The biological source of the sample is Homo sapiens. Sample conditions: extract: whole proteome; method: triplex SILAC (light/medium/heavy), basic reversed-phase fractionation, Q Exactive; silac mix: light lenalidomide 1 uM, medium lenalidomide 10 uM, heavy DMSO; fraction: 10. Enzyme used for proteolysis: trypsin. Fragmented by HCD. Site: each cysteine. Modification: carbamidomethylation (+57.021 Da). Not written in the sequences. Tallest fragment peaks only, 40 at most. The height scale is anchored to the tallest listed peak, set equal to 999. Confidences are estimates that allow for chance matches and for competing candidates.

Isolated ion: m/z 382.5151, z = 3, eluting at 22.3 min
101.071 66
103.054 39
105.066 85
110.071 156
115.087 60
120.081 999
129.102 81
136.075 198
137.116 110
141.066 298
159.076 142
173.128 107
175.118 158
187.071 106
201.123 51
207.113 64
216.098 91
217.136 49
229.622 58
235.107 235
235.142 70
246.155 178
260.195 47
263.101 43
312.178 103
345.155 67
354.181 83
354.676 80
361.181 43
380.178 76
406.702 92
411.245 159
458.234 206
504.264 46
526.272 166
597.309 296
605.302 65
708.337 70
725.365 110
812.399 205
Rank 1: [Acetyl]-GSFSQADVHR
Confidence: 0.75
Could also be: ADFSQADVHR (0.25)
Different peptides fit this precursor.
Precursor neutral mass: 1144.523 Da
Peak identities (first sequence):
- 101.071: immonium Q
- 110.071: immonium H
- 120.081: immonium F
- 159.076: a2
- 175.118: y1
- 187.071: b2
- 207.113: int. SF-CO
- 216.098: int. SQ
- 235.107: int. SF
- 312.178: y2
- 354.181: y6-H2O++
- 354.676: y6-NH3++
- 406.702: y7++
- 411.245: y3
- 526.272: y4
- 597.309: y5
- 708.337: y6-NH3
- 725.365: y6
- 812.399: y7